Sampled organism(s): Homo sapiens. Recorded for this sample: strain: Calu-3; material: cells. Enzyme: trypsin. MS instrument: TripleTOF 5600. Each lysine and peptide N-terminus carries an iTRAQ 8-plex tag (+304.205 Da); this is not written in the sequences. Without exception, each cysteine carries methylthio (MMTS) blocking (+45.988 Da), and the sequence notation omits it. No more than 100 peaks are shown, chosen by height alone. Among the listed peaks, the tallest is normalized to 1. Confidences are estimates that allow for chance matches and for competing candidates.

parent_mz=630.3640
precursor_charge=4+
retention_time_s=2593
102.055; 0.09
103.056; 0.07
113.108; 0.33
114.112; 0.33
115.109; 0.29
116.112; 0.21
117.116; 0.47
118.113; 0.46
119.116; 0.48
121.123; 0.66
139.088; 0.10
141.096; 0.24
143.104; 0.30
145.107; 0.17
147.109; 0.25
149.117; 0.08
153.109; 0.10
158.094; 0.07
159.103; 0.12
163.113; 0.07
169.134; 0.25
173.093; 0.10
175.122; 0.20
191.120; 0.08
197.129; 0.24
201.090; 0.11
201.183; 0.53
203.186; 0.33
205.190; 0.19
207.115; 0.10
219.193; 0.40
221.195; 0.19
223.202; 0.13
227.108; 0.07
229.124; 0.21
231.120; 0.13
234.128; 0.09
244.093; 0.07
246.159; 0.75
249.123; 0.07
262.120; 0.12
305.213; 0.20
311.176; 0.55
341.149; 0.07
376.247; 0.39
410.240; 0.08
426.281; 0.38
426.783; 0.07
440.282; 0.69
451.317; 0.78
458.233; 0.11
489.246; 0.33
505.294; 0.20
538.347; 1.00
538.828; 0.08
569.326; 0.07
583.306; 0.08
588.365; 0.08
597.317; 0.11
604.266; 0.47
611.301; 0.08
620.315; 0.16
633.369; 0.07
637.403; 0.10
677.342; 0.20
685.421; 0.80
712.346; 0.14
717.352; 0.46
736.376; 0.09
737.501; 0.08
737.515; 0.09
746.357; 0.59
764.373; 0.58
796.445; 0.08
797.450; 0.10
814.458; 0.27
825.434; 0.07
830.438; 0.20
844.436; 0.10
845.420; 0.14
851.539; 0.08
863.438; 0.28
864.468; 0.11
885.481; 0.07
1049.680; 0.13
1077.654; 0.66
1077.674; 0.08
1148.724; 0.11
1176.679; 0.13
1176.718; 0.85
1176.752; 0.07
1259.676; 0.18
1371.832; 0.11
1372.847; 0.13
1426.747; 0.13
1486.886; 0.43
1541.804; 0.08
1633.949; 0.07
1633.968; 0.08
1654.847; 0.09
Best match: KNPEVPVNFAEFSK, probability 0.99
Monoisotopic mass: 2517.4359 Da
Share of listed intensity explained: 41%
Bond coverage: 11 of 13
Protein match: High mobility group protein B3 (HMGB3, O15347)
Taxon: Homo sapiens
Neutral mass: 2517.427 Da
Order not shown by the fragments: P3-E4, P6-V7
Annotated peaks: imm. E 102.06 | tag reporter 113.11 | tag reporter 114.11 | tag reporter 115.11 | tag reporter 116.11 | tag reporter 117.12 | tag reporter 118.11 | tag reporter 119.12 | tag reporter 121.12 | intact tag 305.21 | internal VPVN 410.24 | b2 2+ 426.28 | b2 2+ M+1 426.78 | y1 451.32 | y2 538.35 | y3 685.42 | b1 737.52 | y4-H2O 796.45 | y4-NH3 797.45 | y4 814.46 | y12-H2O 2+ 825.43 | b2 851.54 | y5 885.48 | b4 1077.65 | a5 1148.72 | b5 1176.72 | b7 1372.85 | b8 1486.89 | b9 1633.95